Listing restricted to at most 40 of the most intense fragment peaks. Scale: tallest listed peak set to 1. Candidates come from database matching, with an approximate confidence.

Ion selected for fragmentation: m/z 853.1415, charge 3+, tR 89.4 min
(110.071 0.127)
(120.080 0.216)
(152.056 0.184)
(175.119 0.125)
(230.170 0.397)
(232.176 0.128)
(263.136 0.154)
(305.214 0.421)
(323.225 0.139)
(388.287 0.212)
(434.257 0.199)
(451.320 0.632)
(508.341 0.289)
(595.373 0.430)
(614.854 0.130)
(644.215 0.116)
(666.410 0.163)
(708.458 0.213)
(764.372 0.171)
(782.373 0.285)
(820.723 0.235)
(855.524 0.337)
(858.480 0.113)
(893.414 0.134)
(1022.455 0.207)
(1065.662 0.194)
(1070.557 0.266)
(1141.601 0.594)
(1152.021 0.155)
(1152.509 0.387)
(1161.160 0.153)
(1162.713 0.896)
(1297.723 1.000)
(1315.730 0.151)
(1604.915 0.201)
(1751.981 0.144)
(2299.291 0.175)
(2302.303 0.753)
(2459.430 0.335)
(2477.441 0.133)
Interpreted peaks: 120.080 (immonium F), 305.214 (intact tag), 434.257 (b1+), 451.320 (y1+), 508.341 (y2+), 595.373 (y3+), 614.854 (b6++), 708.458 (y4+), 855.524 (y5+), 1065.662 (y7+), 1162.713 (y8+), 1297.723 (b7-H3PO4+), 1604.915 (b10-H3PO4+), 1751.981 (b11-H3PO4+)
Likeliest peptide: [+304.2071]-ESTSSK[+304.2071]S[+79.9663]PPIFLSGK[+304.2071], moderate, 80%; else [+304.2071]-ES[+79.9663]TSSK[+304.2071]SPPIFLSGK[+304.2071], very weak, 10%
Too few site-determining ions to place the modification firmly.
From protein: General transcription factor II-I (Gtf2i, Q3UHU8)
Protein positions: 777-791
Precursor neutral mass: 2556.403 Da

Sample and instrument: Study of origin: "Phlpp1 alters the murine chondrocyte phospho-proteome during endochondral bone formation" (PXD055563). Sample species: Mus musculus. Recorded for this sample: material: chondrocytes; extract: phosphopeptide enriched (Fe-NTA); fraction: 08. Protease for the digest: trypsin. Instrument of acquisition: Orbitrap Fusion Lumos.